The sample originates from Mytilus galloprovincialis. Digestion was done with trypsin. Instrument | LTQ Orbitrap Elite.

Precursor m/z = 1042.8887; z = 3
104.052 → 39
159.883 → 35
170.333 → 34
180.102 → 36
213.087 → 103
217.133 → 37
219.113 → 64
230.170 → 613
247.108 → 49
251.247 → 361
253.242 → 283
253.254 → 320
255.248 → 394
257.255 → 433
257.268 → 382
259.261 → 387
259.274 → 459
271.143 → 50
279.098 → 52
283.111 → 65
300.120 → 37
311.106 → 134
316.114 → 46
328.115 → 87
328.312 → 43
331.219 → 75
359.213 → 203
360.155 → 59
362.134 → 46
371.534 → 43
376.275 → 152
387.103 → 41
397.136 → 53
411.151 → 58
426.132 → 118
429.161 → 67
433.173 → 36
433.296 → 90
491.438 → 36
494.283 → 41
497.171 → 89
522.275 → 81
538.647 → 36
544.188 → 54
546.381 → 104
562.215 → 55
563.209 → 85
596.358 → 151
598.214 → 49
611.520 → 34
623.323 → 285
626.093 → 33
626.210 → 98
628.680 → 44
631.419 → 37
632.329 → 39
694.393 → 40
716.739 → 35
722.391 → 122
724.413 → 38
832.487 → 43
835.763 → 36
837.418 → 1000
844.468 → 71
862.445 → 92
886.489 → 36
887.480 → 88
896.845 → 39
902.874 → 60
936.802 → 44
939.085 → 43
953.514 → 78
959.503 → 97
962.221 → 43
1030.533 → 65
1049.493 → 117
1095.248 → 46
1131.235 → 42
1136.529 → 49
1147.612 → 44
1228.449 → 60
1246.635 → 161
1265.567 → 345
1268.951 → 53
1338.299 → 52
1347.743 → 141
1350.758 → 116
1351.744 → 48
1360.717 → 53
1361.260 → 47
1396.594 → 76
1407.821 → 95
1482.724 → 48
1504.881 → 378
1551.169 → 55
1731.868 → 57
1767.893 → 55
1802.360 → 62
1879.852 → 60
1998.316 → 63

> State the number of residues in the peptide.
It contains 21 residues.

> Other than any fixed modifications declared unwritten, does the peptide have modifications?
Yes, it is modified: a TMT 6/10/11-plex tag on the N-terminus, a TMT 6/10/11-plex tag on K15 and a TMT 6/10/11-plex tag on K21.

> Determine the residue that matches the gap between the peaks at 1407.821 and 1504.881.
Observed 97.060, residue mass 97.053, matched to proline (P).

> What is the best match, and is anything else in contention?
[TMT6plex]-EYTVDPDSEMLLPPK[TMT6plex]YEDAVK[TMT6plex], firm

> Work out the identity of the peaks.
b5 837.418, tag ion 230.170, y9 1504.881, b9 1265.567, b3 623.323, b1 359.213, y1 376.275, b4 722.391, b7 1049.493, y3 546.381, internal-PPK[TMT6plex]YED 959.503, y8 1407.821, internal-PK[TMT6plex]YED 862.445, internal-DPD 328.115, b2 522.275, y6 953.514, a1 331.219, internal-PDSE 429.161, b8 1136.529, internal-EDA 316.114, a2 494.283, a4 694.393, immonium M 104.052, internal-PDS 300.120